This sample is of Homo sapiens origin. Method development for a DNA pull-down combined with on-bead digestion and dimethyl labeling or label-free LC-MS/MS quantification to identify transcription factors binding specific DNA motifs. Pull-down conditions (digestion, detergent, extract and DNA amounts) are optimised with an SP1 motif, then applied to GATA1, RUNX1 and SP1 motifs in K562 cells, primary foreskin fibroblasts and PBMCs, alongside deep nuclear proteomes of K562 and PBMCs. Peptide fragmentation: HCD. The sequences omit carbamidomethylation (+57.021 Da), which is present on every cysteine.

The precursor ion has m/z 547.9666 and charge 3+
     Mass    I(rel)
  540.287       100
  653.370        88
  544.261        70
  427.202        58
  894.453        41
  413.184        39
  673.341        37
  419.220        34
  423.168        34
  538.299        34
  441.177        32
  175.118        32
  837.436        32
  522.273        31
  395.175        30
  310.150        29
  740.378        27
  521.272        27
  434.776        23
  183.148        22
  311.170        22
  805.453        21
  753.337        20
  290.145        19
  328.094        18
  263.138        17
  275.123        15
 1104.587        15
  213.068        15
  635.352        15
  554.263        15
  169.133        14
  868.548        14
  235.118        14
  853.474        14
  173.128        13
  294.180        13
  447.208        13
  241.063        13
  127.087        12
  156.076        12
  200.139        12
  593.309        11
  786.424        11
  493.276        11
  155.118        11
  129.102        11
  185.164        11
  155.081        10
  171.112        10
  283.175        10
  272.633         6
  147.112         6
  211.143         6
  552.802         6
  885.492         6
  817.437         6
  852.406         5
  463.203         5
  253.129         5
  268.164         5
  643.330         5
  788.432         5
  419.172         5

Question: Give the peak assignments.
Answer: y1 +H 156.076; y2 +P 253.129; y3 +G 310.150; y4 +H 447.208; y5 +P 544.261; y5++ 272.633; y6 +V 643.330; y7 +P 740.378; y8 +P 837.436; y8++ 419.220; y9 +G 894.453; y11 +PL 1104.587; y11++ 552.802; b2 +IG 171.112; b6 538.299; b7 +P 635.352; b9 +LG 805.453; y2-H2O 235.118; b6-NH3 521.272; b9-NH3 788.432; b10-NH3 885.492; a3 200.139; int(PLG) 268.164; int(PVN) 311.170

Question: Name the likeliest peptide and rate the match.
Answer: IGGPVNPLGPPVPHGPH, 99%
Likely also present: HHSTPLIVCAPMFK (3+), giving y1 147.112; b2 275.123; y2 294.180; b4 463.203; y4 522.273; y5 593.309; b6 673.341; y6 753.337; b7 786.424; y7 852.406